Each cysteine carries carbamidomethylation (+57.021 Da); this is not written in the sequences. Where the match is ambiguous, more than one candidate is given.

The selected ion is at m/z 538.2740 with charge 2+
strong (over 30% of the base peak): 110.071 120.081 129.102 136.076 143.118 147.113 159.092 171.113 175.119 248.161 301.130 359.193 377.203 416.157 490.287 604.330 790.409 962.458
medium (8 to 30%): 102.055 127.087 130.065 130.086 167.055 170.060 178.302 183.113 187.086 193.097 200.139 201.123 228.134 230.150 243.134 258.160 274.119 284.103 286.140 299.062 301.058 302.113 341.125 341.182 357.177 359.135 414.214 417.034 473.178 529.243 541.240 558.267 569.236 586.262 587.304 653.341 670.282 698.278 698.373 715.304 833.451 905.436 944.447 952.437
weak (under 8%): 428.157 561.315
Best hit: LGDWNLETK (99%)
Formula: C48H74N12O16
Mass error: -1.0 ppm
Share of listed intensity explained: 69%
Cleavages seen: 8 of 8
Species: Scylla paramamosain
Neutral mass: 1074.533 Da
Stretches of unproven order: none
Peak identities:
- imm. E, 102.055
- y1-H2O+, 129.102
- y1-NH3+, 130.086
- a2+, 143.118
- y1+, 147.113
- imm. W, 159.092
- b2+, 171.113
- internal NL-CO, 200.139
- internal NL, 228.134
- y2-H2O+, 230.150
- internal LE, 243.134
- y2+, 248.161
- internal DW-CO, 274.119
- b3+, 286.140
- internal WN, 301.130
- internal DW, 302.113
- internal NLE, 357.177
- internal GDW, 359.135
- y3-H2O+, 359.193
- y3+, 377.203
- internal WNL, 414.214
- internal DWN, 416.157
- internal GDWN, 473.178
- y4+, 490.287
- internal DWNL, 529.243
- a5+, 558.267
- b5-NH3+, 569.236
- b5+, 586.262
- y5-NH3+, 587.304
- y5+, 604.330
- y6+, 790.409
- y7+, 905.436
- y8-H2O+, 944.447
- y8+, 962.458

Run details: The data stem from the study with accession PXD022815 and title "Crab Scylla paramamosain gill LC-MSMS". The sample analysed here came from Scylla paramamosain. Protease used: trypsin. Data were collected with HCD fragmentation on Orbitrap Fusion Lumos.